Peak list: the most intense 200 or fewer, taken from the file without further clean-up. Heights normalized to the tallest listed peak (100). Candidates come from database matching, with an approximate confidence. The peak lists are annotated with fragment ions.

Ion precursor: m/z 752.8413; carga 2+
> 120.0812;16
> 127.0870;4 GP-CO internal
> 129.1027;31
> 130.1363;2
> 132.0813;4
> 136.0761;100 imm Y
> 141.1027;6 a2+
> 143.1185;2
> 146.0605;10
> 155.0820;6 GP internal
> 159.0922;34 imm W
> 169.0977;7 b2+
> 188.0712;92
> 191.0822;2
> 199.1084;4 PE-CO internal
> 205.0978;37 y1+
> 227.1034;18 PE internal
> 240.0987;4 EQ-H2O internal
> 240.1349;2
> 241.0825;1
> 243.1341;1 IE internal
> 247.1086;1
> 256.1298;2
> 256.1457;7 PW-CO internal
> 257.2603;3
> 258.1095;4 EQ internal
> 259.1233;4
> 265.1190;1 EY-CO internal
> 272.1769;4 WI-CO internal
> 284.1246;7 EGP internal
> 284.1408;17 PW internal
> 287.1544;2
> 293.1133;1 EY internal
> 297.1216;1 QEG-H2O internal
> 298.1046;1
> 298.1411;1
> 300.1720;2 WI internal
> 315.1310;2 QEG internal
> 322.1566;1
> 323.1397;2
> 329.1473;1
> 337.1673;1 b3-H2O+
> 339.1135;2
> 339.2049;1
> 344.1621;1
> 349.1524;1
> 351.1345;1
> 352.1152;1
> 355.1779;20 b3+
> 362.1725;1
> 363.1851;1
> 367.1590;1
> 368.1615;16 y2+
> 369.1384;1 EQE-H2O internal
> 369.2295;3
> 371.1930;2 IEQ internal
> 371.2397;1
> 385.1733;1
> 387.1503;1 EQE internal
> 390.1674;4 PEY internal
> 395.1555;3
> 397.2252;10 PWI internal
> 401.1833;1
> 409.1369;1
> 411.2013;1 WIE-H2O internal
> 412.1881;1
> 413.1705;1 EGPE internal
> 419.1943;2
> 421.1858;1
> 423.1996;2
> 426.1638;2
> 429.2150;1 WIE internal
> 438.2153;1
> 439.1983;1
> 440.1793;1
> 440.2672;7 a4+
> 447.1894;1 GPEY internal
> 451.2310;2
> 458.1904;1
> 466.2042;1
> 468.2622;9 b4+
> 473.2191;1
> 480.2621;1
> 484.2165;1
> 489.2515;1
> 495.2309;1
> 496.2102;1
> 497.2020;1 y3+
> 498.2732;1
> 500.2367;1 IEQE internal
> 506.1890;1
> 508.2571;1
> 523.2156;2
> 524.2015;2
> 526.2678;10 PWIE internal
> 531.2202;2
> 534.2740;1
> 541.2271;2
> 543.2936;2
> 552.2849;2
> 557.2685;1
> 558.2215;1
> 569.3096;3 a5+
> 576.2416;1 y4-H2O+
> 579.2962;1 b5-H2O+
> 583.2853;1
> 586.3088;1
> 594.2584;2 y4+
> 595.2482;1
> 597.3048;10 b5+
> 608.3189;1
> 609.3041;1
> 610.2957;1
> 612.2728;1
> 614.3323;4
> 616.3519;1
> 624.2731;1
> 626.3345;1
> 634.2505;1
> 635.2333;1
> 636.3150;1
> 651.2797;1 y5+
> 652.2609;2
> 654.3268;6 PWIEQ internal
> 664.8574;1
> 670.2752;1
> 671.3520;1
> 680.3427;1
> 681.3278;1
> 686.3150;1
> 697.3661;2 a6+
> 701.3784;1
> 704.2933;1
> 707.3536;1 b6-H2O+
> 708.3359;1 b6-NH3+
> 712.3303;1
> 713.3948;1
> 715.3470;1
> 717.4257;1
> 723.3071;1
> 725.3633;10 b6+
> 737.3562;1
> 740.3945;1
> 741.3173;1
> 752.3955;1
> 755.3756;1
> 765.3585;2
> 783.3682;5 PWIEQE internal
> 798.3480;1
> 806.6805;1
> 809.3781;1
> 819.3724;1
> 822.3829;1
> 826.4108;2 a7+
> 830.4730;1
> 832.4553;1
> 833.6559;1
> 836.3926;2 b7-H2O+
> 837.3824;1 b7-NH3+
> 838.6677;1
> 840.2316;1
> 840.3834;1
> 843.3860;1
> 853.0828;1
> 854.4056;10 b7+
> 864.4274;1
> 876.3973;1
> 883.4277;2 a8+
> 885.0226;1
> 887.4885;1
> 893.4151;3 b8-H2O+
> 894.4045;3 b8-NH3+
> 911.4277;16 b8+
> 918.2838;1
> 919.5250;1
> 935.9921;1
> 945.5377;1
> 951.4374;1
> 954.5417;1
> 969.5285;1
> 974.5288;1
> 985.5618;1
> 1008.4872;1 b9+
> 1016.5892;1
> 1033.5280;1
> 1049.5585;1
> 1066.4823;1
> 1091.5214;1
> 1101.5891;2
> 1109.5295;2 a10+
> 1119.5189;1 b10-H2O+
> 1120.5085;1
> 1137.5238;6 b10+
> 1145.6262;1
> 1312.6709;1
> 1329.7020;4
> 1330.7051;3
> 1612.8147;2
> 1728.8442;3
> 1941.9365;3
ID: APWIEQEGPEYW [0.99]
Modifications: none; Elemental formula: C72H93N15O21; Share of listed intensity explained: 60%; Bonds covered: 10 of 11; Stretches of unproven order: A1-P2

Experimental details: Sampled organism(s): Homo sapiens. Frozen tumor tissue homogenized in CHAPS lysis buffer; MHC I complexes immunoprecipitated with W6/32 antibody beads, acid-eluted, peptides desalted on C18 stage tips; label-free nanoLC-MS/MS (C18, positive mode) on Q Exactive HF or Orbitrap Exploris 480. Experimental condition: material: lung tumor tissue; clinical group: non-small cell lung carcinoma; extract: MHC class I immunoprecipitation (W6/32), eluted peptides. These are peptides measured without any protease digest.